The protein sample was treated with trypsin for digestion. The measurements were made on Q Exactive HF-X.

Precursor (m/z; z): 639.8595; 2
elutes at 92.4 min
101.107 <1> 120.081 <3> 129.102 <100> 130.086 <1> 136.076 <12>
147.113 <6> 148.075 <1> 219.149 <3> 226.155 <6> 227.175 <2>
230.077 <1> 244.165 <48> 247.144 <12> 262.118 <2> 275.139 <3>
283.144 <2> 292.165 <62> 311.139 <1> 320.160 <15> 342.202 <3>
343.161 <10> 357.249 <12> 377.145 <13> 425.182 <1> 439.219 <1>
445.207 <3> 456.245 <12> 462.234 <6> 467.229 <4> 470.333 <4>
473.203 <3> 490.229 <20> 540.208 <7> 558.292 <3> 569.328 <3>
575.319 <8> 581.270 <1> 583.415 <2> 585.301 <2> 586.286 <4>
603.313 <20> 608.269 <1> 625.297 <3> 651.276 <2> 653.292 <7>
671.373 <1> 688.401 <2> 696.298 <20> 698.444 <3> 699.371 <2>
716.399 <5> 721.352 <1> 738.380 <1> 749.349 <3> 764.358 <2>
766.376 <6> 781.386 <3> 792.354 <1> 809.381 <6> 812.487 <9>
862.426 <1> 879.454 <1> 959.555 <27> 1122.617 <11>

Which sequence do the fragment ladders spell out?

Precursor (2+) at m/z 639.8595: neutral mass 1277.704 Da.

y ladder (C-terminus first), start = water + proton (19.018):
y1 147.113: +128.095 = K
y2 244.165: +97.052 = P
y3 357.249: +113.084 = L/I
y4 470.333: +113.084 = L/I
y5 583.415: +113.082 = L/I
y6 698.444: +115.029 = D
y7 812.487: +114.043 = N
y8 959.555: +147.068 = F
y9 1122.617: +163.062 = Y
Remaining mass between the last y ion and MH+: 156.09 = V with the terminal +57.02

b series, N-terminal end first, starting from the mass of a proton (1.007):
b2 320.160: +319.153 = a gap that may be R + Y (this step gives no order)
b3 467.229: +147.069 = F
b4 581.270: +114.041 = N
b5 696.298: +115.028 = D
b6 809.381: +113.083 = L/I

Record: peptide [+57.0215]-VYFNDIIIPK, matched; mass 1277.702 Da, calculated. Caveat: nothing in these steps tells L from I.

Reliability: fairly confident
Peak labels: 101.11 immonium K, 120.08 immonium F, 129.10 a1+, 130.09 y1-NH3+, 136.08 immonium Y, 147.11 y1+, 226.16 y2-H2O+, 227.18 internal II, 230.08 internal ND, 244.17 y2+, 262.12 internal FN, 283.14 internal YF-CO, 292.17 a2+, 311.14 internal YF, 320.16 b2+, 342.20 internal DII, 343.16 internal NDI, 357.25 y3+, 377.15 internal FND, 425.18 internal YFN, 456.25 internal NDII, 467.23 b3+, 470.33 y4+, 490.23 internal FNDI, 540.21 internal YFND, 581.27 b4+, 583.42 y5+, 696.30 b5+, 698.44 y6+, 781.39 a6+, 792.35 b6-NH3+, 809.38 b6+, 812.49 y7+, 959.56 y8+, 1122.62 y9+